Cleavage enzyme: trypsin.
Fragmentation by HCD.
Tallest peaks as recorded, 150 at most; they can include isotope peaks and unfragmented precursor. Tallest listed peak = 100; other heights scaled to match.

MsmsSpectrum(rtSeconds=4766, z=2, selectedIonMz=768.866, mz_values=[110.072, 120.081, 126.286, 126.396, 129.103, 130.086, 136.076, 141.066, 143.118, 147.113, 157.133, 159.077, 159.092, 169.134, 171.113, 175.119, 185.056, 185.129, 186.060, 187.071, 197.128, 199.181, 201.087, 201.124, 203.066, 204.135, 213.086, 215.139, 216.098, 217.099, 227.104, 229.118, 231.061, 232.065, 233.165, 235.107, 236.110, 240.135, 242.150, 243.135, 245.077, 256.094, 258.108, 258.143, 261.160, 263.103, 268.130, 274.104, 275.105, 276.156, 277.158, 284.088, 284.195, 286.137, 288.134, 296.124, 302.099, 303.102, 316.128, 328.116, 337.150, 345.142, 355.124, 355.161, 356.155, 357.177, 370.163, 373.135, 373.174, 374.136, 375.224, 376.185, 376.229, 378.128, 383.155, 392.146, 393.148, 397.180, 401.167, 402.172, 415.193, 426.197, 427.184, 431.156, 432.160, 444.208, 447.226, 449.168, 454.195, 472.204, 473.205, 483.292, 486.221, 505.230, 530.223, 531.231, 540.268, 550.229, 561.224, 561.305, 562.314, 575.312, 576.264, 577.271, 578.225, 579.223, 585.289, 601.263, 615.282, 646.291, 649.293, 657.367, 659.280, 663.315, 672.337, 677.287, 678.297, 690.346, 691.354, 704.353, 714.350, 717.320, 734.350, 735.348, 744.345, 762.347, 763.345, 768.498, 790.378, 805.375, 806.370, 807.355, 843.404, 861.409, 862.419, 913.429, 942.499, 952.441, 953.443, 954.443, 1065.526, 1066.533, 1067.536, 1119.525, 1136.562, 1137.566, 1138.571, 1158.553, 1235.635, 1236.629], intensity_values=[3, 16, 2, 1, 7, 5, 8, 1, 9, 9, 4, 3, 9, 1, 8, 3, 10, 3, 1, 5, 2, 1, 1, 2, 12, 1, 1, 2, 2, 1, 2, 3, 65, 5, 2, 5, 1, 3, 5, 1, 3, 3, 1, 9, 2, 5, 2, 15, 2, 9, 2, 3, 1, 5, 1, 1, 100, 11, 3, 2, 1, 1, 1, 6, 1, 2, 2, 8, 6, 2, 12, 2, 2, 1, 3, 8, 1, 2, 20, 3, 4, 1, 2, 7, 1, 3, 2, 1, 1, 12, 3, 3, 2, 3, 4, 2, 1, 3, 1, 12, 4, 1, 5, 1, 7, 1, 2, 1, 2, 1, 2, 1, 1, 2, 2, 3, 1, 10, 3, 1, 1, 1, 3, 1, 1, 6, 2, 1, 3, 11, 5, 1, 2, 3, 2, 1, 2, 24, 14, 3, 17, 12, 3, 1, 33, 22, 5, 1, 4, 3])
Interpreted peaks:
- 147.113: y1 +K
- 276.156: y2 +E
- 375.224: y3 +V
- 561.305: y4 +W
- 690.346: y5 +E
- 805.375: y6 +D
- 952.441: y7 +F
- 1065.526: y8 +L
- 1136.562: y9 +A
- 1235.635: y10 +V
- 231.061: b2 +DD
- 302.099: b3 +A
- 401.167: b4 +V
- 472.204: b5 +A
- 585.289: b6 +L
- 129.103: y1-H2O
- 130.086: y1-NH3
- 258.143: y2-H2O
- 672.337: y5-H2O
- 284.088: b3-H2O
- 383.155: b4-H2O
- 454.195: b5-H2O
- 714.350: b7-H2O
- 203.066: a2
- 274.104: a3
- 373.174: a4
- 444.208: a5
- 143.118: int(AV-CO)
- 157.133: int(AL-CO)
- 159.077: int(DA-CO)
- 171.113: int(AV)
- 185.129: int(AL)
- 187.071: int(DA)
- 201.124: int(VE-CO)
- 229.118: int(VE)
- 233.165: int(LF-CO)
- 235.107: int(FD-CO)
- 242.150: int(AVA)
- 245.077: int(DE)
- 261.160: int(LF)
- 263.103: int(FD)
- 284.195: int(VAL)
- 288.134: int(EW-CO)
- 316.128: int(EW)
- 357.177: int(DAVA)
- 374.136: int(FDE-H2O)
- 376.185: int(LFD)
- 392.146: int(FDE)
- 431.156: int(DEW)
- 447.226: int(ALFD)
- 505.230: int(LFDE)
- 530.223: int(DEWV)
- 578.225: int(FDEW)
- 120.081: imm F
- 159.092: imm W
- 232.065: b2 13C
- 236.110: int(FD-CO) 13C
- 275.105: a3 13C
- 277.158: y2 13C
- 303.102: b3 13C
- 376.229: y3 13C
- 393.148: int(FDE) 13C
- 402.172: b4 13C
- 432.160: int(DEW) 13C
- 473.205: b5 13C
- 531.231: int(DEWV) 13C
- 579.223: int(FDEW) 13C
- 691.354: y5 13C
- 953.443: y7 13C
- 954.443: y7 13C2
- 1066.533: y8 13C
- 1067.536: y8 13C2
- 1137.566: y9 13C
- 1138.571: y9 13C2
- 1236.629: y10 13C
Peptide matches:
- DDAVALFDEWVEK: very strong
Calculated mass: 1535.7144 Da; Explained intensity: 79%; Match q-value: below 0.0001